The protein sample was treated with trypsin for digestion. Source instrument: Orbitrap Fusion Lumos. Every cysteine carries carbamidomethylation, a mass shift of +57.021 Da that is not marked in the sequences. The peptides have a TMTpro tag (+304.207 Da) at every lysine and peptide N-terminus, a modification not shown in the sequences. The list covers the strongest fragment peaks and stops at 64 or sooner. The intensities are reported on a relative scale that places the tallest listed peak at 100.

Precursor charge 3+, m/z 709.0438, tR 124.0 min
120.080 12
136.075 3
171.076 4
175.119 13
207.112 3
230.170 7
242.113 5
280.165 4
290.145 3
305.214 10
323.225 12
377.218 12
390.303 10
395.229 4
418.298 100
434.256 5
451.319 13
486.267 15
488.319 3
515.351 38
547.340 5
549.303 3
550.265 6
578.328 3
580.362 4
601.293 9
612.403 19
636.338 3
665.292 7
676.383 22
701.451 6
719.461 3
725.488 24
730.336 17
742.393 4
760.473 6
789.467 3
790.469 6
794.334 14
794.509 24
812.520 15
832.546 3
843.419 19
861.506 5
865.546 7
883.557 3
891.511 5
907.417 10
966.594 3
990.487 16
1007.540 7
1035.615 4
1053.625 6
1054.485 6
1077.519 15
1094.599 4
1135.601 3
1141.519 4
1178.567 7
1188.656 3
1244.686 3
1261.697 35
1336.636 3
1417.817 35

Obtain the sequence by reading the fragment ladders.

The precursor, m/z 709.0438 with charge state 3+, has neutral mass 2124.110 Da.

y series from the C-terminal end, starting value H2O + H+ (19.018):
y1 175.119: +156.101 = R
y2 290.145: +115.026 = D
y4 550.265: +260.120 = tentatively L/I + M(+15.99), or P + Y, order unknown
y5 665.292: +115.027 = D
y6 794.334: +129.042 = E
y7 907.417: +113.083 = L/I
y8 1054.485: +147.068 = F
y9 1141.519: +87.034 = S
Gap from the last y ion to MH+: 983.60 = a gap that this step does not resolve

b ladder, read from the N-terminal end, beginning with a proton (1.007):
b1 418.298: +417.291 = L/I with the terminal +304.21
b2 515.351: +97.053 = P
b3 612.403: +97.052 = P
b4 725.488: +113.085 = L/I
b5 812.520: +87.032 = S
b6 883.557: +71.037 = A

From b 883.557, y 1141.519 and the neutral mass: 101.05 = T

Combined: LPPLSATSFLED[260.120 Da]DR. These steps give only the mass of each gap. Each L may be isoleucine.

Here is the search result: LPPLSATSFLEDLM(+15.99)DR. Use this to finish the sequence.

260.120 = LM(+15.99) (calculated 260.119)
The peptide's calculated mass is 2124.110 Da.

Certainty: confident
Assignments: b1+ at 418.298; b2+ at 515.351; b5-H2O+ at 794.509; b4+ at 725.488; y7-CH4SO+ at 843.419; b3+ at 612.403; y6-CH4SO+ at 730.336; y8-CH4SO+ at 990.487; y9-CH4SO+ at 1077.519; b5+ at 812.520; y4-CH4SO+ at 486.267; y6+ at 794.334; y1+ at 175.119; immonium F at 120.080; whole tag at 305.214; y7+ at 907.417; a1+ at 390.303; y5-CH4SO+ at 601.293; y5+ at 665.292; y10-CH4SO+ at 1178.567; b6-H2O+ at 865.546; b8-H2O+ at 1053.625; y4+ at 550.265; y8+ at 1054.485; y9+ at 1141.519; internal-PPLS at 395.229; y12-CH4SO+ at 1336.636; b7-H2O+ at 966.594; b6+ at 883.557; y2+ at 290.145